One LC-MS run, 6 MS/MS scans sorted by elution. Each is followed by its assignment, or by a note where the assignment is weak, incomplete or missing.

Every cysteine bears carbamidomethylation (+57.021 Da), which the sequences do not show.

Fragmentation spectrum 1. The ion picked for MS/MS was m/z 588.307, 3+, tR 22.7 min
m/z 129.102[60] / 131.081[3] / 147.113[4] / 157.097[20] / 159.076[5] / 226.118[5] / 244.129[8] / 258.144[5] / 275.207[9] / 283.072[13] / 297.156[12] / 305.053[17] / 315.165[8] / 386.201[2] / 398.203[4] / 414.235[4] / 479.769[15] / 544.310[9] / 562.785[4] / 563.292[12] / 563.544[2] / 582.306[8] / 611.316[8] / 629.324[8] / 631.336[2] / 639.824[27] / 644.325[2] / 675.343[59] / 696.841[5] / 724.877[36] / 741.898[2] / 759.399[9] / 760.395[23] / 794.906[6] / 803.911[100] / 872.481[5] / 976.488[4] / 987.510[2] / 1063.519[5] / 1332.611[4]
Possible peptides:
#1 GVSAVAGPHDIGASPGDKK (prob. 99%)
Peak identities:
129.102  a2+
131.081  SA-CO internal
147.113  y1+
157.097  b2+
159.076  SA internal
226.118  b3-H2O+
244.129  b3+
258.144  VSA internal
275.207  y2+
297.156  b4-H2O+
315.165  b4+
398.203  PGDK internal
414.235  b5+
544.310  y5+
562.785  y11++
582.306  precursor-H2O+++
611.316  y12++
631.336  y6+
639.824  y13++
675.343  y14++
724.877  y15++
759.399  y8+
760.395  y16++
794.906  y17-H2O++
803.911  y17++
872.481  y9+
987.510  y10+

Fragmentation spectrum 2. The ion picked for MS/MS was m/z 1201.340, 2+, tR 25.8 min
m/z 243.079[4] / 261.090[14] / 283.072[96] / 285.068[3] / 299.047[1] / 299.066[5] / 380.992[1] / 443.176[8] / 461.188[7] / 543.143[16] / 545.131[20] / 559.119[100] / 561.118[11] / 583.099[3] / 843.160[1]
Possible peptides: unknown

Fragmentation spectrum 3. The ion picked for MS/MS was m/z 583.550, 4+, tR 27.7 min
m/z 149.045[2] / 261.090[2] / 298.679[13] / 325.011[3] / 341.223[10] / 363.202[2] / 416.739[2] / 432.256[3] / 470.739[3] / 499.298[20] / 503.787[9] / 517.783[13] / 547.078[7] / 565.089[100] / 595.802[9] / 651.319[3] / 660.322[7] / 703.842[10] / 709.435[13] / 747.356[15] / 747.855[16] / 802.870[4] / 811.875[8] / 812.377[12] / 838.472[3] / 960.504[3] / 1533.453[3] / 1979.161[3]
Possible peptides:
#1 LRTAGPLESSETEEASQLKER (prob. 90%)
Peak identities:
298.679  b6++
432.256  y3+
499.298  b5+
595.802  y10++
651.319  y11-H2O++
660.322  y11++
703.842  y12++
709.435  b7+
747.356  y13++
747.855  y13++ iso1
802.870  y14-H2O++
811.875  y14++
812.377  y14++ iso1
838.472  b8+
960.504  y8+

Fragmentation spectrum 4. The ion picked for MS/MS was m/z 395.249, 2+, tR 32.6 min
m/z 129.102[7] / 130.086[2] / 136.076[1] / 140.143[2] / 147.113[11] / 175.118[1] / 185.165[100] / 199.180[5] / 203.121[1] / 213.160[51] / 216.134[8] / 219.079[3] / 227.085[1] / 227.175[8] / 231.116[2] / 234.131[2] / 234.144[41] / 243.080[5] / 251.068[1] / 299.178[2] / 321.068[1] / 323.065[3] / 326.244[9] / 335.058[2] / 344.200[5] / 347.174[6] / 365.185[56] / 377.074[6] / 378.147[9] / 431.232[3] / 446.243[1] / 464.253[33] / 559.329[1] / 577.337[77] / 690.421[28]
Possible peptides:
#1 VLLVMSK (prob. 99%)
Peak identities:
129.102  y1-H2O+
130.086  y1-NH3+
147.113  y1+
185.165  a2+
199.180  LL-CO internal
203.121  VM-CO internal
213.160  b2+
216.134  y2-H2O+
219.079  MS internal
227.175  LL internal
231.116  VM internal
234.144  y2+
326.244  b3+
344.200  LVM internal
347.174  y3-H2O+
365.185  y3+
431.232  LVMS internal
446.243  y4-H2O+
464.253  y4+
559.329  y5-H2O+
577.337  y5+
690.421  y6+

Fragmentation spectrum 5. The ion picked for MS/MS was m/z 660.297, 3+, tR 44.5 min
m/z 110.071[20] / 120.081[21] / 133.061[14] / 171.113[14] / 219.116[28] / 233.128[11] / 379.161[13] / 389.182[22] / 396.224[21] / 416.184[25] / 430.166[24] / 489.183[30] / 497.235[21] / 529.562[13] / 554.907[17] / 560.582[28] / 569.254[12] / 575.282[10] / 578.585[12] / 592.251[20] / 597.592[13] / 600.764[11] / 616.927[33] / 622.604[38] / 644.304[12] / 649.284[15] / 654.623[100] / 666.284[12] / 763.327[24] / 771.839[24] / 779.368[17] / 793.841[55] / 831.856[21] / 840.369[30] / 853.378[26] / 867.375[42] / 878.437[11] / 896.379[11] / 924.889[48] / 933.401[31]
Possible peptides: unassigned

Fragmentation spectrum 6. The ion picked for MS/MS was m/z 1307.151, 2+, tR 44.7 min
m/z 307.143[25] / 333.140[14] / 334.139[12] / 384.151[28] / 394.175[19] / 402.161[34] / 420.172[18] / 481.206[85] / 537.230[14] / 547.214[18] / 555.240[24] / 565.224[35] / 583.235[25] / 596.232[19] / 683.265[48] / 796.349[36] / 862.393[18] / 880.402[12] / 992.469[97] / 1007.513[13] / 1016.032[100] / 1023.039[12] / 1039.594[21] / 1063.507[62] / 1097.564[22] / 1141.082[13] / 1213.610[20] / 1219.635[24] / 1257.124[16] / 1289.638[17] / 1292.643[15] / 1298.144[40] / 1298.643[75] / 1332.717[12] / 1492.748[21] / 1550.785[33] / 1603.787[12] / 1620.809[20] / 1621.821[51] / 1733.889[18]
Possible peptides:
#1 SSGTSYPDVLKCLKAPILSDSSCK (prob. 90%)
Peak identities:
307.143  y2+
333.140  b4+
394.175  y3+
402.161  b5-H2O+
420.172  b5+
481.206  y4+
555.240  a6+
565.224  b6-H2O+
583.235  b6+
596.232  y5+
683.265  y6+
796.349  y7+
1007.513  y18-NH3++
1016.032  y18++
1097.564  y19++
1141.082  y20++
1298.144  precursor-H2O++
1298.643  precursor-NH3++

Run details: The biological material was derived from Homo sapiens. Biotinylated in vitro transcribed RNA on monomeric avidin beads incubated with humanized liver lysate, biotin elution, reduction, alkylation, trypsin digestion, ZipTip desalting; nanoLC C18 50 cm, DDA HCD on Orbitrap Fusion Lumos. Sample details: strain: humanized TK-NOG mouse; material: liver tissue lysate; treatment: LINC01018 RNA pull-down; extract: biotin-RNA pull-down eluate. The digestion used trypsin. Acquired on Orbitrap Fusion Lumos with HCD.